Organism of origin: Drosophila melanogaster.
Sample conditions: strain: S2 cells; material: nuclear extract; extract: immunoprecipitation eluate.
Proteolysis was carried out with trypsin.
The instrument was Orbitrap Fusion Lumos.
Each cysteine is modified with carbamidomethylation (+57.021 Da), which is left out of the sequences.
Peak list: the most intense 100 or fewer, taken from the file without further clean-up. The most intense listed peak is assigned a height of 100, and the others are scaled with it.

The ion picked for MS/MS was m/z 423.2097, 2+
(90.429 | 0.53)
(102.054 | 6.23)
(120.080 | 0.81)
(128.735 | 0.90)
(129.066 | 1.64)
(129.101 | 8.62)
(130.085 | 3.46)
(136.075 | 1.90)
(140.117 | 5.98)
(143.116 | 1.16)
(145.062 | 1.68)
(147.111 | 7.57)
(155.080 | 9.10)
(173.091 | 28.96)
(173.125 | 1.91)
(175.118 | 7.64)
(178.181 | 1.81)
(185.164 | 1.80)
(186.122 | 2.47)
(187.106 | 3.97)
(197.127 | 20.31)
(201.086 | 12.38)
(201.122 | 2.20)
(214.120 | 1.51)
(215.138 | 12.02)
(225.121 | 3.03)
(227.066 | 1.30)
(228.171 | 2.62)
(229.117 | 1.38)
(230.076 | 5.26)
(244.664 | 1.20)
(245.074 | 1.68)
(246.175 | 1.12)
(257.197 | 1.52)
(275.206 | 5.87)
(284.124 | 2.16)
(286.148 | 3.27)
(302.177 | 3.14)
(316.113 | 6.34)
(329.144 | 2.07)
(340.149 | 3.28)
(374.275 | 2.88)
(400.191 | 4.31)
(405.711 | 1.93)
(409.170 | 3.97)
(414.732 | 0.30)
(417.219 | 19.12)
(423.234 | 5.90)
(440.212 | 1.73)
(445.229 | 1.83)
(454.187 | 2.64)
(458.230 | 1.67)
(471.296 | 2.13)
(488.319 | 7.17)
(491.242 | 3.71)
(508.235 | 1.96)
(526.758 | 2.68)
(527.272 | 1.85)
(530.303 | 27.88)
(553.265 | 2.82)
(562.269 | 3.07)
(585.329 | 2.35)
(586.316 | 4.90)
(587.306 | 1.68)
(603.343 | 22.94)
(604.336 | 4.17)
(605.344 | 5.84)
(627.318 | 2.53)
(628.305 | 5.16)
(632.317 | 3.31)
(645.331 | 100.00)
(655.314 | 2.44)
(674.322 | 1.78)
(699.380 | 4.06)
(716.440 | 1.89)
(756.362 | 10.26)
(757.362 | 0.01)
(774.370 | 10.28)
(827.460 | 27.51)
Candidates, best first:
  AEDLNQR [0.99]
PTMs: none
Chemical formula: C33H56N12O14
Monoisotopic mass: 844.4039 Da
Mass error: +1.1 ppm
Explained intensity: 50%
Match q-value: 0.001
From protein: P24-related-1, isoform A (p24-1, Q9VYT6)
Organism: Drosophila melanogaster
Peak annotations:
mz,ion
102.054,Imm-E
173.091,a2
175.118,y1
201.086,b2
201.122,internal DL-CO
227.066,internal ED-H2O
229.117,internal DL
245.074,internal ED
286.148,y2-NH3
316.113,b3
400.191,y3-NH3
417.219,y3
530.303,y4
627.318,y5-H2O
628.305,y5-NH3
645.331,y5
756.362,y6-H2O
757.362,y6-H2O isotope
774.370,y6